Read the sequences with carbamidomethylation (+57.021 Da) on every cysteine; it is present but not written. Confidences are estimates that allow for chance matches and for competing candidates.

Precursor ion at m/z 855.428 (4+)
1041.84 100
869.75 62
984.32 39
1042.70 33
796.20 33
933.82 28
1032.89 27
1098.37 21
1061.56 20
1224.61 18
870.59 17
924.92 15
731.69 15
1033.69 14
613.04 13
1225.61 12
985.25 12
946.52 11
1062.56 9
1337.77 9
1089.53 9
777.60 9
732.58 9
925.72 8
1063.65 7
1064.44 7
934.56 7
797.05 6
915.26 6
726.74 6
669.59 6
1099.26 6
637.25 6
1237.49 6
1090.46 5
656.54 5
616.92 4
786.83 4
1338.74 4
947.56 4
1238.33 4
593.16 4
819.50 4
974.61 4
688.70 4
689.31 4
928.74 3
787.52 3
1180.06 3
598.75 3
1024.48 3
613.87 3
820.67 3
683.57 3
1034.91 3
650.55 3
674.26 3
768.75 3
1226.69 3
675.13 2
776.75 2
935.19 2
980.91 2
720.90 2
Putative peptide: DDSYRPIVDYIDTQFENYLQEELKIRR, high, 99%
Molecular formula: C152H232N40O50
Theoretical neutral mass: 3417.6841 Da
Explained intensity: 59%
Bonds covered: 10 of 26
Protein's organism: Rattus norvegicus
Neutral mass: 3417.683 Da
Fragment assignments: 1041.84 y16^2; 869.75 y13^2; 984.32 y15^2; 796.20 y12^2; 933.82 y14^2; 1098.37 y17^2; 1061.56 b9; 1224.61 b10; 731.69 y11^2; 613.04 b10^2; 1225.61 b10 M+1; 946.52 b8; 1062.56 b9 M+1; 1337.77 b11; 777.60 b13^2; 637.25 b5; 1338.74 b11 M+1; 947.56 b8 M+1

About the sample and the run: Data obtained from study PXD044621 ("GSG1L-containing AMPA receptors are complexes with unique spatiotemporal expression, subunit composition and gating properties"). The sample is from Rattus norvegicus. The sample: material: brain membranes; extract: affinity purified protein complexes, in-gel tryptic digest. Proteins were digested with trypsin. Spectrometer: LTQ Orbitrap Elite. MS2 resolution: low (0.5 m/z tolerance).